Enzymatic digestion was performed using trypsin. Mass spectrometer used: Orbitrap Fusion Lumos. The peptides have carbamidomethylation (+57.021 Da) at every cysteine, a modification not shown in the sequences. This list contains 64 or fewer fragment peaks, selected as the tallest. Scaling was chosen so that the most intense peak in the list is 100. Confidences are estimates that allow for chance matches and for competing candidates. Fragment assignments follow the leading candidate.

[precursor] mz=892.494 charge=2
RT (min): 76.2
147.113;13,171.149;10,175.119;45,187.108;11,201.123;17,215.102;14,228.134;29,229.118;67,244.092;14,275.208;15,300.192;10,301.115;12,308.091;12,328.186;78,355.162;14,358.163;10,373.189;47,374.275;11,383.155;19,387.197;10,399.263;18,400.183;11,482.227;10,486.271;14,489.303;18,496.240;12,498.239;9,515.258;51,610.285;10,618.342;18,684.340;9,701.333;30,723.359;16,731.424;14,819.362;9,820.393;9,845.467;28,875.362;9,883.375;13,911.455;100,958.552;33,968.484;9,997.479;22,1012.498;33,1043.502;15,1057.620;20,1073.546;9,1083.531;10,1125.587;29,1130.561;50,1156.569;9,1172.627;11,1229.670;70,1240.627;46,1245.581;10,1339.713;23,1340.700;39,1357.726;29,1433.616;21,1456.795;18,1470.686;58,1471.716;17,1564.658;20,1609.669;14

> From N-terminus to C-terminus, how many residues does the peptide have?
Number of residues: 16.

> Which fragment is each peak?
147.113: y1
275.208: y2
374.275: y3
489.303: y4
618.342: y5
731.424: y6
845.467: y7
958.552: y8
1057.620: y9
1229.670: y11
1357.726: y12
1456.795: y13
229.118: b2
328.186: b3
1339.713: y12-H2O
1340.700: y12-NH3
201.123: a2
300.192: a3
301.115: internal QGD
358.163: internal IED
400.183: internal VQGD

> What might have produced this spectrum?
{"IDVVQGDVLNIEDVKK": "firm"}

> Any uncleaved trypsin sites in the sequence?
1 left uncut: after K15.